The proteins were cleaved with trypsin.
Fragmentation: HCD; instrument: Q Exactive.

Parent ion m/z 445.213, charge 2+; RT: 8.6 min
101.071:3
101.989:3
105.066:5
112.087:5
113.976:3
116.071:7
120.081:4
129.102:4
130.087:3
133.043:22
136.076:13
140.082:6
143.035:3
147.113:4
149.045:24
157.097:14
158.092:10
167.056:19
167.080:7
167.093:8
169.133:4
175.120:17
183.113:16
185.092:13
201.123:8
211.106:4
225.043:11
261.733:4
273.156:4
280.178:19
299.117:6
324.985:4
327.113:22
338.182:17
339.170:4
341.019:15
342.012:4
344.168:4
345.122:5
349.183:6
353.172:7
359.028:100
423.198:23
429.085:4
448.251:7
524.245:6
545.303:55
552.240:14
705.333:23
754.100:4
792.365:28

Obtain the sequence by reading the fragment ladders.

With m/z 445.213 and charge 2+, the precursor has a neutral mass of 888.411 Da.

Start at 19.018 (water plus a proton) and follow the y series from the C-terminus:
y1 175.120: +156.102 = R
y3 349.183: +174.063 = a gap consistent with S + S
y4 448.251: +99.068 = V
y5 545.303: +97.052 = P
y6 705.333: +160.030 = C(+57.02)
y7 792.365: +87.032 = S
Going from the last y ion to the whole peptide (MH+): 97.05 = P

The b ions, taken from the N-terminus, build up from a proton (1.007):
b2 185.092: +184.085 = possibly P + S
b3 345.122: +160.030 = C(+57.02)

The steps fix PSC[Carbamidomethyl]PV(174.063 Da)R, where a mass stands for residues that they leave open.

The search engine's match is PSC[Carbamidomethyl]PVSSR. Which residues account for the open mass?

SS weighs 174.064, for the gap of 174.063.
Calculated mass 888.412 Da; observed 888.411 Da.

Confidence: firm
Identified fragments: immonium R-NH3 at 112.087, immonium C(cam) at 133.043, a2 at 157.097, y1-NH3 at 158.092, b2-H2O at 167.080, y1 at 175.120, b2 at 185.092, y5++ at 273.156, b3-H2O at 327.113, y6-H2O++ at 344.168, b3 at 345.122, y3 at 349.183, y6++ at 353.172, y4 at 448.251, y5 at 545.303, y6 at 705.333, y7 at 792.365